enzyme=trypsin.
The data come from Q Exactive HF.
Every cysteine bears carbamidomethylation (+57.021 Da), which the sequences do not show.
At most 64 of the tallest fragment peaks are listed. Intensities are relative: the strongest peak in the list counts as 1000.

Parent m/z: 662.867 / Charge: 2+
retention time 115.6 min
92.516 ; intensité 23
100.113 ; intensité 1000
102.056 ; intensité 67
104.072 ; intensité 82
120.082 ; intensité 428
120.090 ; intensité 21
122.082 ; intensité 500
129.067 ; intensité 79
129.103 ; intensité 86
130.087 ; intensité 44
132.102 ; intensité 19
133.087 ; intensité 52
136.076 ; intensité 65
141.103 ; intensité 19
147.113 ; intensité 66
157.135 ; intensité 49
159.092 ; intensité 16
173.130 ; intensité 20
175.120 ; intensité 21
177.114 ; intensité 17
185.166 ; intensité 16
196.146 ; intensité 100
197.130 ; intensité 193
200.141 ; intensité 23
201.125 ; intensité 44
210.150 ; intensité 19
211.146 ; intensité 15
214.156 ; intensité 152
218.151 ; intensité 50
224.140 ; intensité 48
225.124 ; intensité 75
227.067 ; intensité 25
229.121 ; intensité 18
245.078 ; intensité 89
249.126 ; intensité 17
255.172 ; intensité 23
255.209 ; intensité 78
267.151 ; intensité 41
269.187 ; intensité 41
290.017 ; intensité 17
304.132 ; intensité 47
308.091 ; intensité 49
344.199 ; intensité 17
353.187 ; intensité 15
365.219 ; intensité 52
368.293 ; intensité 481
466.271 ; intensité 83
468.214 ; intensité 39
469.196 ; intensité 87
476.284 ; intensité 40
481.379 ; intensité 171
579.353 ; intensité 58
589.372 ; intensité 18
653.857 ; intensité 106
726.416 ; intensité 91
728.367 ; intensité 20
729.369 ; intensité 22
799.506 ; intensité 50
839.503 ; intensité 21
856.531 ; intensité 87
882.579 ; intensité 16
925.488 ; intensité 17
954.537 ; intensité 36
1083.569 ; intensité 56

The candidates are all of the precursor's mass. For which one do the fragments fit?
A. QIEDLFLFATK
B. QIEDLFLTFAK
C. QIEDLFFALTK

Choice B (QIEDLFLTFAK).

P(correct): 99%
Peak annotations: imm. E = 102.056; imm. F = 120.082; y1-H2O = 129.103; y1-NH3 = 130.087; y1 = 147.113; y2-H2O = 200.141; y2-NH3 = 201.125; a2 = 214.156; y2 = 218.151; b2-H2O = 224.140; b2-NH3 = 225.124; b3-H2O = 353.187; y3 = 365.219; y4 = 466.271; b4-H2O = 468.214; b4-NH3 = 469.196; y5 = 579.353; precursor-H2O^2 = 653.857; y6 = 726.416; b6-H2O = 728.367; y7 = 839.503; y8 = 954.537; y9 = 1083.569